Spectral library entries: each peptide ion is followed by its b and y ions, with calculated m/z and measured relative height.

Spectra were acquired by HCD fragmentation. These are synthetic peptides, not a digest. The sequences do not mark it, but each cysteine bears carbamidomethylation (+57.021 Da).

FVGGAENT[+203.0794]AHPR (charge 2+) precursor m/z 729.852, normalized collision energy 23
247.144 : 45% [b2]
272.172 : 95% [y2]
409.231 : 33% [y3]
432.224 : 8% [b5]
480.268 : 8% [y4]
561.267 : 10% [b6]
606.784 : 92% [y10++]
898.438 : 22% [y6]
1098.517 : 9% [y8]
1187.533 : 25% [b10]
1212.560 : 100% [y10]

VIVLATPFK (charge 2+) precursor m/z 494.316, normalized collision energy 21
213.160 : 54% [b2]
312.228 : 15% [b3]
388.239 : 8% [y7++]
391.234 : 4% [y3]
425.312 : 3% [b4]
444.781 : 2% [y8++]
492.282 : 8% [y4]
496.349 : 2% [b5]
563.319 : 19% [y5]
676.403 : 31% [y6]
775.471 : 100% [y7]
888.555 : 4% [y8]

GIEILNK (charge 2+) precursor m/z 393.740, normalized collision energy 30
147.113 : 82% [y1]
171.113 : 49% [b2]
244.166 : 7% [y4++]
300.155 : 34% [b3]
374.240 : 30% [y3]
413.239 : 23% [b4]
487.324 : 36% [y4]
616.366 : 100% [y5]